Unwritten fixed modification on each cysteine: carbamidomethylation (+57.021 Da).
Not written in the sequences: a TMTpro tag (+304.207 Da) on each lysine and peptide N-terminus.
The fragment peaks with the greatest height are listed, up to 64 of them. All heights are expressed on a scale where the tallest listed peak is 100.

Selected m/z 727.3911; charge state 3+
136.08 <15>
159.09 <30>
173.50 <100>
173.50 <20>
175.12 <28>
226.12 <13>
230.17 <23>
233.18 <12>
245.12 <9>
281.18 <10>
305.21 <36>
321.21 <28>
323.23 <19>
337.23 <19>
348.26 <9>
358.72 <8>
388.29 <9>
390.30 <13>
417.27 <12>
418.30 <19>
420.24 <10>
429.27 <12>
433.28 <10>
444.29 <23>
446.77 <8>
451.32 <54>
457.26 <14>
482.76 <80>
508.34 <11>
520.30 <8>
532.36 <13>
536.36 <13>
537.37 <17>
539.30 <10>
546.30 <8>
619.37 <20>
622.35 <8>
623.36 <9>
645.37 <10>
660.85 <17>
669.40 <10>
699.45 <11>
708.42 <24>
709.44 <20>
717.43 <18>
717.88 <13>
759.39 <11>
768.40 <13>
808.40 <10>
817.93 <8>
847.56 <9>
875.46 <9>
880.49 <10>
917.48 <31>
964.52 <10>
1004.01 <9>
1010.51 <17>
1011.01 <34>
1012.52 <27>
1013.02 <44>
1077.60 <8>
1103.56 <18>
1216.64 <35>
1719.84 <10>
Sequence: RPQYDIWGNTVNVASR (prob. 99%)
Elemental formula: C90[13C]7H151N27[15N]2O28 | Calculated monoisotopic mass: 2179.1459 Da | Matched intensity: 34% | Backbone bonds with an ion: 9 of 15 | Observed mass: 2179.151 Da
Annotated peaks: 136.08 Y immonium | 159.09 W immonium | 175.12 y1 | 245.12 y2-NH3 | 305.21 whole tag | 482.76 b5²⁺ | 539.30 b6²⁺ | 546.30 y5 | 645.37 y6 | 660.85 b8²⁺ | 669.40 b3-NH3 | 717.88 b9²⁺ | 759.39 b10-H2O²⁺ | 768.40 b10²⁺ | 817.93 b11²⁺ | 917.48 y9 | 964.52 b5 | 1077.60 b6 | 1103.56 y10 | 1216.64 y11 | 1719.84 y15

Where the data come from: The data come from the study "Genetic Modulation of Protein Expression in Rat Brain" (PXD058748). The sample under study is from Rattus norvegicus. The protease used was trypsin. These are HCD spectra acquired on Orbitrap Fusion.